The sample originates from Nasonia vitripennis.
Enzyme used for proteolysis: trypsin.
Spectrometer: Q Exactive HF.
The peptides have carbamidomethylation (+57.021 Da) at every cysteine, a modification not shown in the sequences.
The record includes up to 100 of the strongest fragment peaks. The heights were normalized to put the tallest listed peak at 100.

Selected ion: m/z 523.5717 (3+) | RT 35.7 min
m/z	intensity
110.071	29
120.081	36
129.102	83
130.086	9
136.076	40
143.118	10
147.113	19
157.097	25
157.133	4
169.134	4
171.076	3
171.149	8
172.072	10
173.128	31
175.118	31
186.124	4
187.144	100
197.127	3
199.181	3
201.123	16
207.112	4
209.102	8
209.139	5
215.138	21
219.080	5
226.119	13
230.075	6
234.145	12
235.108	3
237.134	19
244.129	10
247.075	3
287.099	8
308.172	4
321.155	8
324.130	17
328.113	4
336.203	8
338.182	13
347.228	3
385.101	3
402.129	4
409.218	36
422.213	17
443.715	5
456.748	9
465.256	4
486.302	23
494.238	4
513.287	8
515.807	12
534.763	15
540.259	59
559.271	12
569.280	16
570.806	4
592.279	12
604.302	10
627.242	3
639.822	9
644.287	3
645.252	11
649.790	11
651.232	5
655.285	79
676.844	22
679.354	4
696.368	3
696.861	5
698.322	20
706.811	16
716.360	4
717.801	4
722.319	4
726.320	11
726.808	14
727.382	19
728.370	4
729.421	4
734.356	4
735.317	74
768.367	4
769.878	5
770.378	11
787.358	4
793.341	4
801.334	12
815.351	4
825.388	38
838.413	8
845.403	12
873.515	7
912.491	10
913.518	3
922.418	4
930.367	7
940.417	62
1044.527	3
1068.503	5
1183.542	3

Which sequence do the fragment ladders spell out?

The neutral mass is 1567.693 Da for the 3+ precursor at m/z 523.5717.

y series, read from the C-terminus, starting from water plus a proton (19.018):
y1 175.118: +156.100 = R
y2 338.182: +163.064 = Y
y3 409.218: +71.036 = A
y4 540.259: +131.041 = M
y5 655.285: +115.026 = D
y6 768.367: +113.082 = L/I
y7 825.388: +57.021 = G
y8 940.417: +115.029 = D
y9 1068.503: +128.086 = K
y10 1183.542: +115.039 = D
Last y -> MH+ (whole peptide): 385.16 = a gap, not read here

b ladder, starting at 1.007 for a proton, read from the N-terminus:
b? 157.097: +156.090 = perhaps R, or G + V (order unknown)
b? 801.334: +644.237 = a gap, not read here

The complement of y 1183.542 lies 229.07 from b 157.097: perhaps D + N (order unknown)

Combined: {156.090}{229.07}DKDGLDMAYR. These steps give only the mass of each gap. L = Leu or Ile.

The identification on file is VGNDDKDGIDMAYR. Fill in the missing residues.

The gap of 156.090 is VG, calculated 156.090.
The gap of 229.07 is ND, calculated 229.070.
Total: 1567.694 Da calculated, 1567.693 Da from the precursor.

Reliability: firm, 99%
Peak annotations: a2 (129.102), y5 (655.285), y13^2 (735.317), y8 (940.417), y4 (540.259), imm Y (136.076), y7 (825.388), y3 (409.218), y1 (175.118), b2 (157.097), y12^2 (706.811), y9^2 (534.763), y13-NH3^2 (726.808), y2 (338.182), b8 (801.334), y10^2 (592.279), y11^2 (649.790), int DK (244.129), int GN (172.072), y2-NH3 (321.155), int GND (287.099), int ND (230.075), int DM-CO (219.080), y9 (1068.503), y6 (768.367), int AY-CO (207.112), y8-H2O (922.418), y10 (1183.542), int DM (247.075), int AY (235.108)